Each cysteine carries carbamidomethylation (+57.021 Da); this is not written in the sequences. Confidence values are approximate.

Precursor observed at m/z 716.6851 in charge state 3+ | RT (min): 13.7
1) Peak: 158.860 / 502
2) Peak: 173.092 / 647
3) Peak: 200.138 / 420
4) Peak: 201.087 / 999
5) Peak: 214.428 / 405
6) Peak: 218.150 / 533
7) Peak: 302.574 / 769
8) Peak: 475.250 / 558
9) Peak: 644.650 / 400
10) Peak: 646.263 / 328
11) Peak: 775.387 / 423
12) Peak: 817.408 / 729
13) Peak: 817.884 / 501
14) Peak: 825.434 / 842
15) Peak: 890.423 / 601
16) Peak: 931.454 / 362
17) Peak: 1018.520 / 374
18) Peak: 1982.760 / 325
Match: AEEGKTSVEQAKDTAQGEAAK
Confidence: 0.90
Other contenders: none
Molecular formula: C87H146N26O37; Share of listed intensity explained: 58%; Order taken from the database: A1-E2, E3-K5, T6-E9, Q10-A11, T14-Q16, G17-A19, A20-K21
Fragment matches:
218.150	y(2)
475.250	y(5)
775.387	y(8)
890.423	y(9)
1018.520	y(10)
817.408	y(16)(2+)
201.087	b(2)
931.454	b(9)
200.138	y(2)-H2O
173.092	a(2)

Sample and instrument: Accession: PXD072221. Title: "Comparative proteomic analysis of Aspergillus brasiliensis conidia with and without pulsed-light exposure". The analysed material came from Aspergillus brasiliensis CBS 101740. The proteins underwent trypsin digestion. Instrument for these spectra: Q Exactive HF.